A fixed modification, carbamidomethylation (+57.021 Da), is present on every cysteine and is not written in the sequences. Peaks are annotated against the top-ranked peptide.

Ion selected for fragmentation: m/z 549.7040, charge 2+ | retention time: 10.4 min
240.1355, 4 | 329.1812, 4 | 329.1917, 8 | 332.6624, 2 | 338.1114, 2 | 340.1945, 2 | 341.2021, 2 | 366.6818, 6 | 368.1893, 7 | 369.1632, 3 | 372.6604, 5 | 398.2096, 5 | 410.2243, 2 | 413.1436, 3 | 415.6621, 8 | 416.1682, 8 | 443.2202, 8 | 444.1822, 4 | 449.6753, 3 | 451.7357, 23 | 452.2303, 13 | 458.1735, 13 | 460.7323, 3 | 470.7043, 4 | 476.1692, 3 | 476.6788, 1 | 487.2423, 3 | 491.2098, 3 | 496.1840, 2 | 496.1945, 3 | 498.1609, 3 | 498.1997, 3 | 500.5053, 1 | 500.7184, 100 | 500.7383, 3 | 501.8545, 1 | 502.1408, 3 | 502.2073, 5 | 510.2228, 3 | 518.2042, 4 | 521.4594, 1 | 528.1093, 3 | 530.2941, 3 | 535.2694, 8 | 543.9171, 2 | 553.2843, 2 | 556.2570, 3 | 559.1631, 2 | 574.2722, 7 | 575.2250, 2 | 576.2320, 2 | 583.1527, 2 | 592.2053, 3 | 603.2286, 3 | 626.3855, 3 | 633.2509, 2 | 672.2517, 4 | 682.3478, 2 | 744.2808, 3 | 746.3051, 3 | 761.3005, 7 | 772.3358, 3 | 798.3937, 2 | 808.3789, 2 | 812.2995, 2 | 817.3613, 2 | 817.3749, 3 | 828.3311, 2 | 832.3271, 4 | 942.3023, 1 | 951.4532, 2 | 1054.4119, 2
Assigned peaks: 240.1355 (b3-98); 329.1917 (y3); 338.1114 (b3); 368.1893 (b4-98); 398.2096 (y4-98); 415.6621 (y7-98(2+)); 444.1822 (y8-98(2+)); 496.1945 (y4); 500.7184 (prec-98(2+)); 535.2694 (y5-98); 603.2286 (b5); 633.2509 (y5); 672.2517 (b6-98); 744.2808 (y6-17); 761.3005 (y6)
Possible peptides:
* LGS[Phospho]QHS[Phospho]PGR, confident
Modified residues: phosphorylation on S3 and phosphorylation on S6
Chemical formula: C38H65N15O19P2
Monoisotopic mass: 1097.4056 Da
Error: -11.1 ppm
Matched intensity: 45%
Bond coverage: 4 of 8
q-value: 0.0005
Observed mass: 1097.393 Da

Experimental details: The sample derives from Homo sapiens. Digest: trypsin. Spectra were acquired on autoflex.